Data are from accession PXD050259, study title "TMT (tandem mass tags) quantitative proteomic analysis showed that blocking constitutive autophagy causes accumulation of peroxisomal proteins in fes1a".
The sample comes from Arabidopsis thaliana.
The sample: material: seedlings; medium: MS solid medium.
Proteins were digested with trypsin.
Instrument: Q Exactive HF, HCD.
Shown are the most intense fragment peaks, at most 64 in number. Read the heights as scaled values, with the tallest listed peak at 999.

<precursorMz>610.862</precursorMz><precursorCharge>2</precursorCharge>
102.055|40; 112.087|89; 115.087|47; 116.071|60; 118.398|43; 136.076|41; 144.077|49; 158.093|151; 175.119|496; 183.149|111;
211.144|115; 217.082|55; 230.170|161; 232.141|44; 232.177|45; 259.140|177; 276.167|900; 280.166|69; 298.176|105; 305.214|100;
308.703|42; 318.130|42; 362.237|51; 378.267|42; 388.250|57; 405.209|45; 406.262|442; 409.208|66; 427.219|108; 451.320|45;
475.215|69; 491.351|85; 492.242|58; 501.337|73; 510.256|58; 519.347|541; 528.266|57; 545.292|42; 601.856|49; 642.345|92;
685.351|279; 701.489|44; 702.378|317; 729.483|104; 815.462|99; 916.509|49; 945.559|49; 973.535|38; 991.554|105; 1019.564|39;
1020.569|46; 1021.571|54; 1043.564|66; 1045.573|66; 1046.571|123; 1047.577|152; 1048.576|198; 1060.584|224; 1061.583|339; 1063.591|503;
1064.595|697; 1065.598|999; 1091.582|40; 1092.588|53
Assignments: 175.12 y(1) +R | 276.17 y(2) +T | 405.21 y(3) +E | 492.24 y(4) +S | 702.38 y(6) +PL | 815.46 y(7) +I | 406.26 b(1) +(tmtpro)-T | 519.35 b(2) +I | 729.48 b(4) +PL | 945.56 b(6) +SE | 158.09 y(1)-NH3 | 259.14 y(2)-NH3 | 475.22 y(4)-NH3 | 685.35 y(6)-NH3 | 501.34 b(2)-H2O | 378.27 a(1) | 491.35 a(2) | 701.49 a(4) | 601.86 parent-H2O^2 | 183.15 internal IP-CO | 211.14 internal IP | 217.08 internal SE | 280.17 internal PLS-H2O | 298.18 internal PLS | 318.13 internal SET | 427.22 internal PLSE | 528.27 internal PLSET | 102.06 imm(E) | 112.09 imm(R-NH3) | 305.21 whole tag
Proposed peptide: (tmtpro)-TIPLSETR (near certain)
Explained intensity: 51%
Backbone bonds with an ion: 6 of 7
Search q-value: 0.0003
Observed mass: 1219.709 Da
Residues whose order the peaks leave open: P3-L4